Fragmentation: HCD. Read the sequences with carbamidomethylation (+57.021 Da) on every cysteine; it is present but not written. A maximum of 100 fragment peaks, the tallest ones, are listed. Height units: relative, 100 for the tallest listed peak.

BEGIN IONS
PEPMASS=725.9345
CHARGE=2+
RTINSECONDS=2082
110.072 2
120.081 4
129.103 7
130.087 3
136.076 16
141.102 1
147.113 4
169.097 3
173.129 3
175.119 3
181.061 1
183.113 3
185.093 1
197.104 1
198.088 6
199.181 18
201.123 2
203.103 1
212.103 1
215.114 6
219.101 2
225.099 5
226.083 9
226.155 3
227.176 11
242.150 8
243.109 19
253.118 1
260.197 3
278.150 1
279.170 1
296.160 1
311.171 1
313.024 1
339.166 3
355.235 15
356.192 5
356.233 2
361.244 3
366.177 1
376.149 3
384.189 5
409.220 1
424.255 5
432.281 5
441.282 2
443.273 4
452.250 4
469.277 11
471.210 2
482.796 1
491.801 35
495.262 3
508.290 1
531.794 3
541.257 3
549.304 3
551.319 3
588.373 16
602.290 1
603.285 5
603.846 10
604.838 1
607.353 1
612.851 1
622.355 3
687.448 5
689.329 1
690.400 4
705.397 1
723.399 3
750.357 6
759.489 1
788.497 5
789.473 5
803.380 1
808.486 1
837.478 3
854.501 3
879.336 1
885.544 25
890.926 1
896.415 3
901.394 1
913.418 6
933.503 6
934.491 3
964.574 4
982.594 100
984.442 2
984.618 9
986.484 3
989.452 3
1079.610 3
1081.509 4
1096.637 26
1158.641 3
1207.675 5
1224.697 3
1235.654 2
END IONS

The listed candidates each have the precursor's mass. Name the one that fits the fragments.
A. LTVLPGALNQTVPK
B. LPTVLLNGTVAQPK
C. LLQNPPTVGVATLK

The answer is C.

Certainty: 99%
Fragment matches: 129.10 = y_1-H2O | 130.09 = y_1-NH3 | 147.11 = y_1 | 173.13 = int. TV-CO | 183.11 = int. TV-H2O | 199.18 = a_2 | 201.12 = int. TV | 212.10 = int. NP | 215.11 = int. QN-CO | 227.18 = b_2 | 242.15 = int. LQ | 243.11 = int. QN | 260.20 = y_2 | 278.15 = int. PPT-H2O | 296.16 = int. PPT | 355.24 = b_3 | 356.19 = int. LQN | 361.24 = y_3 | 432.28 = y_4 | 441.28 = a_4 | 443.27 = y_9^2 | 452.25 = b_4-NH3 | 469.28 = b_4 | 482.80 = y_10-H2O^2 | 491.80 = y_10^2 | 549.30 = b_5-NH3 | 551.32 = int. PPTVGV | 588.37 = y_6 | 603.85 = y_12-H2O^2 | 612.85 = y_12^2 | 885.54 = y_9 | 982.59 = y_10 | 1079.61 = y_11-NH3 | 1096.64 = y_11 | 1207.68 = y_12-NH3 | 1224.70 = y_12